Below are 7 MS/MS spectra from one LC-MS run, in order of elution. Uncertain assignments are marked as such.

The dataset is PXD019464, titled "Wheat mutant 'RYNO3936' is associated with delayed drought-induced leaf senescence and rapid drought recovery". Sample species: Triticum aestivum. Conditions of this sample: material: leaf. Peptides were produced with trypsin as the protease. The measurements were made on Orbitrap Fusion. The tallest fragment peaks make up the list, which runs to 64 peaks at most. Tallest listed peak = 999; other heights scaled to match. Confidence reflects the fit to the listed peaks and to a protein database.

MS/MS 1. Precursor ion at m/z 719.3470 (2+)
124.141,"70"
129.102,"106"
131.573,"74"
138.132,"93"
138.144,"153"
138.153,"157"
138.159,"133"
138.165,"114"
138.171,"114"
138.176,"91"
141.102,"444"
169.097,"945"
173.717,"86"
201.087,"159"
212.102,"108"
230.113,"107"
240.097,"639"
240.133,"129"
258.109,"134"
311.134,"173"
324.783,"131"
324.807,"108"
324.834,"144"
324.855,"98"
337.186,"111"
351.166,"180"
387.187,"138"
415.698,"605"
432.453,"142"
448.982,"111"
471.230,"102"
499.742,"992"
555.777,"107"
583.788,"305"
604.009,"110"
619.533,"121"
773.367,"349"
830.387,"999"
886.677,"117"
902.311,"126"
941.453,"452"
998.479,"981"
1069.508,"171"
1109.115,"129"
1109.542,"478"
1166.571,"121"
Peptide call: EAAPAPAPAAE(cam)EEK [30%]
Ions assigned:
ion	m/z
y1-H2O+	129.102
int AP-CO	141.102
int AP	169.097
b2+	201.087
int AE(cam)-CO	230.113
int AE(cam)-H2O	240.097
int AAP	240.133
int AE(cam)	258.109
int APAP	337.186
b4-H2O+	351.166
y3-H2O+	387.187
y7++	415.698
y9++	499.742
y11++	583.788
y7+	830.387
y9+	998.479
y10+	1069.508
y11+	1166.571

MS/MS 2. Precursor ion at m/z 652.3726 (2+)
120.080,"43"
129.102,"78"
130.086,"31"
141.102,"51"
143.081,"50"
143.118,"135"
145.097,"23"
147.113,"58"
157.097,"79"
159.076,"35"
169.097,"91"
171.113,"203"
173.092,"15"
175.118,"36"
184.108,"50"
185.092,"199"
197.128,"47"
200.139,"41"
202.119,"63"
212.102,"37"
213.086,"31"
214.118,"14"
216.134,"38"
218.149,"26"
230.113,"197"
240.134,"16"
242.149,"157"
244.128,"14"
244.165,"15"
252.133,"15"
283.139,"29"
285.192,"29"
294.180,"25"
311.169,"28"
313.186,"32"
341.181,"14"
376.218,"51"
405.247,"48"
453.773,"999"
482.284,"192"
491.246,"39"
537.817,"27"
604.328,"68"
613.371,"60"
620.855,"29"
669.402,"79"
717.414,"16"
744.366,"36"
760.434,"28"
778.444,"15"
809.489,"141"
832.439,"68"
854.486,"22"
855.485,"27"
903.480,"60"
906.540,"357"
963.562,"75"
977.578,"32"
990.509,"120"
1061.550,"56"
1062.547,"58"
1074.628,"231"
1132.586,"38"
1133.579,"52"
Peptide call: (cam)-ATPAPPVGPALGAK [70%]
Ions assigned:
ion	m/z
y1-H2O+	129.102
y1-NH3+	130.086
int PA-CO	141.102
int LG-CO	143.118
y1+	147.113
int VG	157.097
int PA	169.097
int LG	171.113
int PV	197.128
y2-H2O+	200.139
a2+	202.119
b2-H2O+	212.102
y2+	218.149
b2+	230.113
int ALG	242.149
int PPV	294.180
int ALGA	313.186
y9++	405.247
y10++	453.773
y12++	537.817
y7+	613.371
y9+	809.489
y10+	906.540
y11+	977.578
y12+	1074.628

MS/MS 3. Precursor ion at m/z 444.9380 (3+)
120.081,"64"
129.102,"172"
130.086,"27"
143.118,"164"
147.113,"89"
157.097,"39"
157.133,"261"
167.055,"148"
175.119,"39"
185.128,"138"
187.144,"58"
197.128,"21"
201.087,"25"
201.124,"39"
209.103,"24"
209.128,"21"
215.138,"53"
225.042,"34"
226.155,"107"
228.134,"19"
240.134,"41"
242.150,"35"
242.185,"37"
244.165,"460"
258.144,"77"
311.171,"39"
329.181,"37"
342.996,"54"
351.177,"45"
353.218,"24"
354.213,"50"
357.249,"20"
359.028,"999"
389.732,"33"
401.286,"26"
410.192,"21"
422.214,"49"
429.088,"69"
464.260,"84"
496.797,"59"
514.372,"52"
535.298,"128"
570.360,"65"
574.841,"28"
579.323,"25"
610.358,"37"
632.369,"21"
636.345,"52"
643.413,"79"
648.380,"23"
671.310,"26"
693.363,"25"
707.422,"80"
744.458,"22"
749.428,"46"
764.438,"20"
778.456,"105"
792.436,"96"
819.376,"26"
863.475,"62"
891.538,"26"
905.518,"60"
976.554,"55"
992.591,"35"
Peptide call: LAGVTIAHGGVIPK [99%]
Mass error: -0.3 ppm; Explained intensity: 42%; Bonds covered: 11 of 13; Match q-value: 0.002
Ions assigned:
ion	m/z
y1-H2O+	129.102
y1-NH3+	130.086
y1+	147.113
a2+	157.133
b2+	185.128
y2-H2O+	226.155
int AGV	228.134
int GVT-H2O	240.134
b3+	242.150
y2+	244.165
int GVT	258.144
int AGVT	329.181
int HGGV	351.177
y7++	354.213
y3+	357.249
y8++	389.732
y10++	496.797
y6+	570.360
y12++	574.841
y13++	610.358
y7+	707.422
y8+	778.456
y9+	891.538
b11+	976.554
y10+	992.591

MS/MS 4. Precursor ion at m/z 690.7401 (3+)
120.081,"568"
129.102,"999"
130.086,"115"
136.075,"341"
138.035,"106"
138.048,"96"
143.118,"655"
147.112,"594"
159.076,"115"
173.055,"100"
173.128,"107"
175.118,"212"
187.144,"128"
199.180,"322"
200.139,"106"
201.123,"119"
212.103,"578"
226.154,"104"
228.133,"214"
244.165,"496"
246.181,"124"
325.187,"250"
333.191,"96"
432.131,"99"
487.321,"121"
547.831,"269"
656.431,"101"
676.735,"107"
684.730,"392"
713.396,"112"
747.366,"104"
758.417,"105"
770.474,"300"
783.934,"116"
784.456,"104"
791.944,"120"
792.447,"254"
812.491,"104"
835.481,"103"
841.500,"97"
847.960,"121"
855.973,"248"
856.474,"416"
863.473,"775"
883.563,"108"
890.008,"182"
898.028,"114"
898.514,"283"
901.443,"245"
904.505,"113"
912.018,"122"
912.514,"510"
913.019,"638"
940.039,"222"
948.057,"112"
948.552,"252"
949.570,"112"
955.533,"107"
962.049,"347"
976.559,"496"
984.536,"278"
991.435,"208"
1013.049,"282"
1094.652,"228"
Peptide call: AGVTIAHGGVIPNINSVLLPK [90%]
Mass error: -0.6 ppm; Explained intensity: 36%; Bonds covered: 8 of 20; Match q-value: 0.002
Ions assigned:
ion	m/z
y1-H2O+	129.102
y1-NH3+	130.086
y1+	147.112
a3+	200.139
y2-H2O+	226.154
b3+	228.133
y2+	244.165
int IPN	325.187
y10++	547.831
y6+	656.431
precursor-H2O+++	684.730
y7+	770.474
a10+	835.481
b10+	863.473
y8+	883.563
b11+	976.559
y10+	1094.652

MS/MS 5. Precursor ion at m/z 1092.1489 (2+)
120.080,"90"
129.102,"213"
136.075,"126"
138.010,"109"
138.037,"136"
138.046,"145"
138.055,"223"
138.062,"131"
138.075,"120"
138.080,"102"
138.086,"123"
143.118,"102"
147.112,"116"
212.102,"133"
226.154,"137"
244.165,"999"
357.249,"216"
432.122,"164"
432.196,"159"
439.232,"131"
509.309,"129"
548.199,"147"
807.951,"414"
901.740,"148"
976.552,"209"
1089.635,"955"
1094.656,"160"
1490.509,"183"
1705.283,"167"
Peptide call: LAGVTIAHGGVIPNINSVLLPK [90%]
Mass error: -0.2 ppm; Explained intensity: 60%; Bonds covered: 6 of 21; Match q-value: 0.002
Ions assigned:
ion	m/z
y1-H2O+	129.102
y1+	147.112
int PN	212.102
y2-H2O+	226.154
y2+	244.165
y3+	357.249
int PNIN	439.232
b17++	807.951
b11+	976.552
b12+	1089.635
y10+	1094.656

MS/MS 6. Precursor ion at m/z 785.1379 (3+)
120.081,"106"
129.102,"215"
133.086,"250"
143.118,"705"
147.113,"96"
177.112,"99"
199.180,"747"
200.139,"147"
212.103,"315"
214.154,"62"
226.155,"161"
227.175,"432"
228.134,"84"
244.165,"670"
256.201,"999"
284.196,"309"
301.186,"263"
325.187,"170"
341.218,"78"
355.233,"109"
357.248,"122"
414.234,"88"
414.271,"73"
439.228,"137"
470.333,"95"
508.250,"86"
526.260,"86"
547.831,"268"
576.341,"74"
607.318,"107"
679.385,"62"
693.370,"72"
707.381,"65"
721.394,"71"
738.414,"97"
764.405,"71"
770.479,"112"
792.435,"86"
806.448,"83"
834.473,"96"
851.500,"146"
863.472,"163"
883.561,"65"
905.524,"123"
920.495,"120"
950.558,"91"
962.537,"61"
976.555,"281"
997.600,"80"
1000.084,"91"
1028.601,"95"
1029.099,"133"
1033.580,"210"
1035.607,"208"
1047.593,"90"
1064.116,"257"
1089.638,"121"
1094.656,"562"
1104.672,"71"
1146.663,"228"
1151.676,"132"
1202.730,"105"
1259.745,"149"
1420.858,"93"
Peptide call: LLAGVTIAH(cam)GGVIPNINSVLLPK [70%]
Ions assigned:
ion	m/z
y1-H2O+	129.102
y1+	147.113
a2+	199.180
y2-H2O+	226.155
b2+	227.175
int AGV	228.134
y2+	244.165
int IPN	325.187
int LAGV	341.218
b4+	355.233
y3+	357.248
int INSV	414.234
int PNIN	439.228
y4+	470.333
int PNINS	526.260
y10++	547.831
y7+	770.479
y8+	883.561
y18++	950.558
y9+	997.600
y19++	1000.084
y20++	1028.601
y20++ iso1	1029.099
b11+	1047.593
y21++	1064.116
y10+	1094.656
b12+	1146.663
b13+	1259.745
y14+	1420.858

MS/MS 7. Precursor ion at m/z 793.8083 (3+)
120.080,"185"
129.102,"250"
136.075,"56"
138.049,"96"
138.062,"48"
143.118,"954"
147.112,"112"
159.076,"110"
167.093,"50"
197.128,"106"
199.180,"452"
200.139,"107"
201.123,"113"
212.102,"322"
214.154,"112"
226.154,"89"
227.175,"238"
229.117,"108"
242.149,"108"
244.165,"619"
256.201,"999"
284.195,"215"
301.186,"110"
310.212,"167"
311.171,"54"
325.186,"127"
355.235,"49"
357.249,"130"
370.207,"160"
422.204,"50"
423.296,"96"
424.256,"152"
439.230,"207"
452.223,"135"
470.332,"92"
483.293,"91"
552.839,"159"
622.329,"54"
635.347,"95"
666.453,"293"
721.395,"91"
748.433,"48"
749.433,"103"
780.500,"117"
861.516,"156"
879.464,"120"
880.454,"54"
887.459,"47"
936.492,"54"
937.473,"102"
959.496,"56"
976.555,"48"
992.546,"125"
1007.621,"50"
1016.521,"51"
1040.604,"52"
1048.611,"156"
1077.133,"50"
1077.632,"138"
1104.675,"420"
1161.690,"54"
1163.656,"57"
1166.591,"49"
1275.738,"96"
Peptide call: (cam)-LLSGVTIAHGGVIPNINPVLLPK [30%]
Ions assigned:
ion	m/z
y1-H2O+	129.102
a1+	143.118
y1+	147.112
int PV	197.128
int LL-CO	199.180
int LS	201.123
int PN	212.102
y2-H2O+	226.154
int LL	227.175
y2+	244.165
a2+	256.201
b2+	284.195
int VIP	310.212
int NPV	311.171
int IPN	325.186
y3+	357.249
int PVLL	423.296
int VIPN	424.256
int PNIN	439.230
y4+	470.332
y10++	552.839
int PNINPV	635.347
y6+	666.453
y7+	780.500
y9+	1007.621
y21++	1048.611
y10+	1104.675
b13+	1275.738